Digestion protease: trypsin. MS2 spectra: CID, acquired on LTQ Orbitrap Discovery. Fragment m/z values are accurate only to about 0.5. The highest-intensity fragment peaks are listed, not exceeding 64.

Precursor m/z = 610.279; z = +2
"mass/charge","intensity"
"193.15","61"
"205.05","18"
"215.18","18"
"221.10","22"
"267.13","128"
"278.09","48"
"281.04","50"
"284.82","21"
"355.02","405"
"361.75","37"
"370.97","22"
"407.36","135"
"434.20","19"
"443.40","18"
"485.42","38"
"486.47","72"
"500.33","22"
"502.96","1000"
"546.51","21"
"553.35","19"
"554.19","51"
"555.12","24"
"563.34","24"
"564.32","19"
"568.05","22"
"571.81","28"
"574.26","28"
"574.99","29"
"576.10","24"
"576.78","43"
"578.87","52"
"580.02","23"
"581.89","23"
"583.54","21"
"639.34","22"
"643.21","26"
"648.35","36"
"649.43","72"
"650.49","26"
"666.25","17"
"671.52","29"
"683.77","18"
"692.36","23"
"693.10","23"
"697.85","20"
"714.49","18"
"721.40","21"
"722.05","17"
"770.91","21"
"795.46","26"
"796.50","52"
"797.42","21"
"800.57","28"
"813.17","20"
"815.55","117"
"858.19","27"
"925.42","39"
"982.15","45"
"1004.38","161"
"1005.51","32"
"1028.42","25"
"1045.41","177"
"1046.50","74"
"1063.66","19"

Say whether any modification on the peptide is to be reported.
Yes. Modification entry: carbamidomethylation on the N-terminus.

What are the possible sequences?
[Carbamidomethyl]-YGEFYGRDR, 90%

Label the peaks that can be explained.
{"407.36": "y6++", "500.33": "y8++", "221.10": "b1", "278.09": "b2", "554.19": "b4", "1045.41": "b8", "648.35": "y5-H2O", "795.46": "y6-H2O", "925.42": "y7-NH3", "1028.42": "b8-NH3", "193.15": "a1", "555.12": "b4 isotope", "1046.50": "b8 isotope"}

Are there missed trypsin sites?
Cleavage did not occur after R7; the total is 1.